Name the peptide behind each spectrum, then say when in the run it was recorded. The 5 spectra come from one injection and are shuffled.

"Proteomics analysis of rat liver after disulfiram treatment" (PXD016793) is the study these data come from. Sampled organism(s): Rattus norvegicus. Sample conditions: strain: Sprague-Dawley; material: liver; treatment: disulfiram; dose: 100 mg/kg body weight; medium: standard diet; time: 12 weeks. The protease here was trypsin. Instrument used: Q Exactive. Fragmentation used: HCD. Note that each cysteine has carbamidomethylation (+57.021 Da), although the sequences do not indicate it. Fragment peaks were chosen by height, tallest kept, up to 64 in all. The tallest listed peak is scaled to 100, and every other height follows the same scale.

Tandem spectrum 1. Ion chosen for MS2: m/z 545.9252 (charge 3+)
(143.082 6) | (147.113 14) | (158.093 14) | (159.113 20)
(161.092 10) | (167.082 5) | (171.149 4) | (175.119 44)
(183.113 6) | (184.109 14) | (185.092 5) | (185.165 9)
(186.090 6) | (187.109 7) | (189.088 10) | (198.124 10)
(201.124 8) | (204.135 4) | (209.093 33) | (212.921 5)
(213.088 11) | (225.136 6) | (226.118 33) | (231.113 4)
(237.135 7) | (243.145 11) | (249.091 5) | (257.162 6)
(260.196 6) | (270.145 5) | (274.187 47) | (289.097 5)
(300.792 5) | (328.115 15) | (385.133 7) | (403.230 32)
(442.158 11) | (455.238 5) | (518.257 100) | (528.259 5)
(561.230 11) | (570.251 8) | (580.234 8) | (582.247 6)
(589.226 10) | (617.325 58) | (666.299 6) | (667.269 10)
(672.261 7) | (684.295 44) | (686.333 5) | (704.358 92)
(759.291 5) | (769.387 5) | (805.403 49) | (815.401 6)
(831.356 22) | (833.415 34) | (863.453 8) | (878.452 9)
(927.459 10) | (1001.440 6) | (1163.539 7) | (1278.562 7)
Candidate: NKPDN[Deamidated]GGFTSVDEVR
Certainty: fairly high
Peak labels:
y(1)-NH3: 158.09
int. SV-CO: 159.11
int. TS-CO: 161.09
y(1): 175.12
int. PD-CO: 185.09
int. SV: 187.11
int. TS: 189.09
int. PD: 213.09
b(2)-H2O: 225.14
b(2)-NH3: 226.12
b(2): 243.15
y(2)-NH3: 257.16
y(2): 274.19
int. PDN[Deamidated]: 328.12
int. PDN[Deamidated]G: 385.13
y(3): 403.23
int. PDN[Deamidated]GG: 442.16
y(4): 518.26
b(5): 570.25
int. PDN[Deamidated]GGF: 589.23
y(5): 617.33
b(7)-NH3: 667.27
b(7): 684.30
y(6): 704.36
y(7): 805.40
b(8): 831.36
b(10)-H2O: 1001.44
y(11)-H2O: 1163.54
y(12)-H2O: 1278.56
RT: 59.7 min

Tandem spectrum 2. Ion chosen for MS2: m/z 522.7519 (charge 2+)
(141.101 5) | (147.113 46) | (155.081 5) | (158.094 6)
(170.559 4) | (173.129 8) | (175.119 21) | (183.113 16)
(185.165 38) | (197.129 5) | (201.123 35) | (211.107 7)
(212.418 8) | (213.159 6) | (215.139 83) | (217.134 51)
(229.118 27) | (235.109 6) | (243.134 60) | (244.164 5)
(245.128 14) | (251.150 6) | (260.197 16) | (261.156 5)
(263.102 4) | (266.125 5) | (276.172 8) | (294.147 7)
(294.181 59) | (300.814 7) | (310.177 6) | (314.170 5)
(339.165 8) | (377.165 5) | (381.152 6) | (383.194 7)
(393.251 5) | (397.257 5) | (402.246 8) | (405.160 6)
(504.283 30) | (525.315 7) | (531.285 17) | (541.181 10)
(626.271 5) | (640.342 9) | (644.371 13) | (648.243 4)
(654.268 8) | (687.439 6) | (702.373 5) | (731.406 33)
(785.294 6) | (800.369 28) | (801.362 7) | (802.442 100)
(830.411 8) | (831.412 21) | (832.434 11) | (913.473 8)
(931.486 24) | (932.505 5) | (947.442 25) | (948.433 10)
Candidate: PFCDGAHIK
Certainty: high
Peak labels:
y(1): 147.11
a(2): 217.13
b(2): 245.13
y(2): 260.20
int. GAH: 266.13
a(3): 377.17
int. DGAH: 381.15
y(3): 397.26
b(3): 405.16
y(5): 525.32
y(6): 640.34
b(6): 648.24
b(7): 785.29
y(7): 800.37
y(8): 947.44
RT: 73.3 min

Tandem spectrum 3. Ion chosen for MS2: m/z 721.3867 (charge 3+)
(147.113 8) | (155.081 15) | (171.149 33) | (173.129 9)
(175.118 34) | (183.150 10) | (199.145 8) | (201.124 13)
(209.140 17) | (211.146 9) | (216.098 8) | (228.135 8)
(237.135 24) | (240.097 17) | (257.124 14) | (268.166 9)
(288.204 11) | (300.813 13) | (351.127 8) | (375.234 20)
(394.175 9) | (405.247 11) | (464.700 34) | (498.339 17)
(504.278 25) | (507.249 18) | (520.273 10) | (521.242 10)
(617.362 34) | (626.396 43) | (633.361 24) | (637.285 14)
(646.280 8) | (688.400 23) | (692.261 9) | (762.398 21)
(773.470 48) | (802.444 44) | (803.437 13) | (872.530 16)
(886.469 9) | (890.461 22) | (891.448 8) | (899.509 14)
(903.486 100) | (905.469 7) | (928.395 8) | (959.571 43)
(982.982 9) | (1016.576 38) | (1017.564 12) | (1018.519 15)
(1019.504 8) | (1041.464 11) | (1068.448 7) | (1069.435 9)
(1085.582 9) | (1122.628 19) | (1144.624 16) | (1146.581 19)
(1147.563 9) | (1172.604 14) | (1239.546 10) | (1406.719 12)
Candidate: KLYDIEQQQITNALESIR
Certainty: high
Peak labels:
int. SI-CO: 173.13
y(1): 175.12
int. SI: 201.12
int. TN: 216.10
int. QQ: 257.12
y(2): 288.20
y(3): 375.23
b(3): 405.25
y(4): 504.28
b(4): 520.27
y(5): 617.36
b(5): 633.36
y(6): 688.40
b(6): 762.40
y(7): 802.44
y(8)-NH3: 886.47
b(7): 890.46
y(8): 903.49
y(9): 1016.58
b(8): 1018.52
y(10): 1144.62
b(9): 1146.58
RT: 123.7 min

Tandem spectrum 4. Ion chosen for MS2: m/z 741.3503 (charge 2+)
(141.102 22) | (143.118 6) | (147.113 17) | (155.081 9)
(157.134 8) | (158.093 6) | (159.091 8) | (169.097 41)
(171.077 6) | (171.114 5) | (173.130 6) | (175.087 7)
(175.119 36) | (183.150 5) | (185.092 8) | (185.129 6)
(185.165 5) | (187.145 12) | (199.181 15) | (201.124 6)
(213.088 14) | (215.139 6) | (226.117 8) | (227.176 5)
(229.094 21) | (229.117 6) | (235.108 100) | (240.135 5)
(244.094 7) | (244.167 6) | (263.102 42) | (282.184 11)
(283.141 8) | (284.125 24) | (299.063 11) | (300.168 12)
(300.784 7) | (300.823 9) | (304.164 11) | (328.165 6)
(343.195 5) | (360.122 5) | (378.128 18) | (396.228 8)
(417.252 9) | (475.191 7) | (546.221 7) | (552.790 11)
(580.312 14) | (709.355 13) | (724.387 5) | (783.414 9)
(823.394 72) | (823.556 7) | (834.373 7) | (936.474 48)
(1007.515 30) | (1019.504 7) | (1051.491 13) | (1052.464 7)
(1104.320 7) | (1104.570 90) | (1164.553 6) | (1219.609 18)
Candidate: DFDPAINEYIQ[Deamidated]R
Certainty: high
Peak labels:
int. PA-CO: 141.10
int. AI-CO: 157.13
y(1)-NH3: 158.09
int. PA: 169.10
y(1): 175.12
int. DP-CO: 185.09
int. AI: 185.13
int. DP: 213.09
a(2): 235.11
int. NE: 244.09
b(2): 263.10
int. PAI: 282.18
int. DPA: 284.13
y(2): 304.16
b(3)-H2O: 360.12
b(3): 378.13
int. PAIN: 396.23
y(3): 417.25
b(4): 475.19
b(5): 546.22
y(9)(2+): 552.79
y(4): 580.31
y(5): 709.36
y(6): 823.39
y(7): 936.47
y(8): 1007.52
y(9): 1104.57
y(10): 1219.61
RT: 107.7 min

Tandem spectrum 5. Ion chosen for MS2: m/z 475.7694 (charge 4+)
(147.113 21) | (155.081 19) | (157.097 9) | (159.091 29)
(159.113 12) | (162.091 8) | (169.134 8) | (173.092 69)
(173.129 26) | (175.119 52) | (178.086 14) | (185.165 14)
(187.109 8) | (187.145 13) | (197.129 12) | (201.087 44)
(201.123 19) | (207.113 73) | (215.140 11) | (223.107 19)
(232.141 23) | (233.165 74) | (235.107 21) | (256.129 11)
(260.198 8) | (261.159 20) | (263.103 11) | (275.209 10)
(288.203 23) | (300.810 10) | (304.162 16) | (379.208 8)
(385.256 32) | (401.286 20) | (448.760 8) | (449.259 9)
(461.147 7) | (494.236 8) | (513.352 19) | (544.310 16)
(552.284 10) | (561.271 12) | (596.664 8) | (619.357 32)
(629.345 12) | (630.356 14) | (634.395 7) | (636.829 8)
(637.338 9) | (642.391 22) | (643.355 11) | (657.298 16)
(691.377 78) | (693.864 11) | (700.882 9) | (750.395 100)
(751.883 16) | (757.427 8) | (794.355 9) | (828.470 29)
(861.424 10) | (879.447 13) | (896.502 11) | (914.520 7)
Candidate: LSSVLKDETVWEKPLR
Certainty: high
Peak labels:
Imm-W: 159.09
a(2): 173.13
y(1): 175.12
b(2): 201.12
y(2): 288.20
y(3): 385.26
y(4): 513.35
y(10)(2+): 636.83
y(5): 642.39
y(11)(2+): 700.88
y(12)(2+): 757.43
y(6): 828.47
RT: 89.8 min